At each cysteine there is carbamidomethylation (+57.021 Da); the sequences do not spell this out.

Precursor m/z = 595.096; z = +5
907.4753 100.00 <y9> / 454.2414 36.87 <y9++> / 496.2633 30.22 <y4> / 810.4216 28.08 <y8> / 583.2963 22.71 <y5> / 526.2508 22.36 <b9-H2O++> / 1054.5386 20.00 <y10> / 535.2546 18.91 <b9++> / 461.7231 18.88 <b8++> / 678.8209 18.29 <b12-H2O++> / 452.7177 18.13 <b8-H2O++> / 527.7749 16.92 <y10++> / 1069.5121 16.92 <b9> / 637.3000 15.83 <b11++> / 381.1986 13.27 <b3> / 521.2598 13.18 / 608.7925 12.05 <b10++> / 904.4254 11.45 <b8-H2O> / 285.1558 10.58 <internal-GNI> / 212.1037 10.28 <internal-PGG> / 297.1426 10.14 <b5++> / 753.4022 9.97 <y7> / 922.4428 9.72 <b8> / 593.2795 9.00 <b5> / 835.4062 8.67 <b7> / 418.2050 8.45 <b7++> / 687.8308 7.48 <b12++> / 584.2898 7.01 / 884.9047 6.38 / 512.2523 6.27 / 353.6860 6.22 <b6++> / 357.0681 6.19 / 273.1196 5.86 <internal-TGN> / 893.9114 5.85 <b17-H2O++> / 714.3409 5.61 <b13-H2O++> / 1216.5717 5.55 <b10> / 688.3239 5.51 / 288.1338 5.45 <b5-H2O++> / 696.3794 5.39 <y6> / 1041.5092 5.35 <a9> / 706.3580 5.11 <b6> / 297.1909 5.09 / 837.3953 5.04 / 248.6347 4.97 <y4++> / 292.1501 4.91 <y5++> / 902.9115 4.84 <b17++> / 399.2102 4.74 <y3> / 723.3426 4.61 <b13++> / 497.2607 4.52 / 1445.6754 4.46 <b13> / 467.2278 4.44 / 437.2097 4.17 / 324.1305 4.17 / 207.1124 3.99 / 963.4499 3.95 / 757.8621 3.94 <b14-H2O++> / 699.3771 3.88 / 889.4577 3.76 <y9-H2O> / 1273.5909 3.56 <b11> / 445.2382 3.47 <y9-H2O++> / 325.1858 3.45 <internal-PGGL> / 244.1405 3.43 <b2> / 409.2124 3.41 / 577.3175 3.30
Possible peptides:
1. SRHPDLESFFGTASTGNIFPGGLSPSHR (99%)
Elemental formula: C131H195N39O41; Explained intensity: 87%; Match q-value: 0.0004; Observed mass: 2970.444 Da; Order taken from the database: S1-R2, P4-D5, S14-N17, S26-R28

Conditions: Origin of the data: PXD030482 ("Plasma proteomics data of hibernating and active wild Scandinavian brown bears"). The sample originates from Ursus arctos arctos. Conditions of this sample: material: blood plasma (EDTA); extract: 50K MWCO filter permeate. For digestion, trypsin was used. The spectra come from Q Exactive HF, and fragmentation was by HCD.